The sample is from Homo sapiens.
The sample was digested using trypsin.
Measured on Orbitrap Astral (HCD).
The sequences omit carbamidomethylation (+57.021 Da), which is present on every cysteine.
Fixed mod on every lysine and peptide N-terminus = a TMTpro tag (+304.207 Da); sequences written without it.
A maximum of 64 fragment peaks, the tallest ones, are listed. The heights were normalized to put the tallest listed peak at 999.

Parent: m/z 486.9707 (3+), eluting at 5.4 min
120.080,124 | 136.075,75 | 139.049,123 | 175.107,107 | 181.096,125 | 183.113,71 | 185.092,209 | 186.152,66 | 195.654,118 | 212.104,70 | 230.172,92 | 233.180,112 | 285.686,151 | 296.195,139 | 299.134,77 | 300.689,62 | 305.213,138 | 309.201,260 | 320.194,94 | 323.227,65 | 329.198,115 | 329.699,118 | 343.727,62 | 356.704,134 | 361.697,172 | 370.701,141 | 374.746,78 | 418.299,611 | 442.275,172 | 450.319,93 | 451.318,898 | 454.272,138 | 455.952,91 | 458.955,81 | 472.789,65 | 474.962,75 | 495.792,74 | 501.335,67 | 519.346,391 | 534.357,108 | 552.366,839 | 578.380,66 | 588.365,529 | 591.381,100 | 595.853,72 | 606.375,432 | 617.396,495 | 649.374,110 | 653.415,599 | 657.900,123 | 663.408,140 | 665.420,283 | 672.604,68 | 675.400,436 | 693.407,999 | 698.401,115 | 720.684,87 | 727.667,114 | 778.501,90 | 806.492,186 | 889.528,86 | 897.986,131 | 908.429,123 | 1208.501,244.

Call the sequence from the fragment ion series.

The precursor appears at m/z 486.9707 with charge 3+; its neutral mass is 1457.890 Da.

Beginning at water plus a proton (19.018), read the y ions from the C-terminus:
y1 451.318: +432.300 = K(+304.21)
y2 552.366: +101.048 = T
y3 653.415: +101.049 = T
Difference between MH+ and the last y ion: 805.48 = an unread stretch

b series, N-terminal end first, starting from the mass of a proton (1.007):
b1 418.299: +417.292 = L/I with the terminal +304.21
b2 519.346: +101.047 = T
b3 606.375: +87.029 = S
b4 693.407: +87.032 = S
b5 806.492: +113.085 = L/I
From the last b ion to the whole peptide (MH+ - H2O): 634.39 = an unread stretch

We match the spectrum to LTSSLTTK, calculated mass 1457.895 Da. Caveat: nothing in these steps tells L from I.

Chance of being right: 0.90
Next best: LTSSITTK (prob. 0.10)
Fragment annotation (top candidate):
- 305.213: whole tag
- 374.746: y4-H2O++
- 418.299: b1
- 451.318: y1
- 501.335: b2-H2O
- 519.346: b2
- 534.357: y2-H2O
- 552.366: y2
- 578.380: a3
- 588.365: b3-H2O
- 606.375: b3
- 653.415: y3
- 675.400: b4-H2O
- 693.407: b4
- 778.501: a5
- 806.492: b5
- 889.528: b6-H2O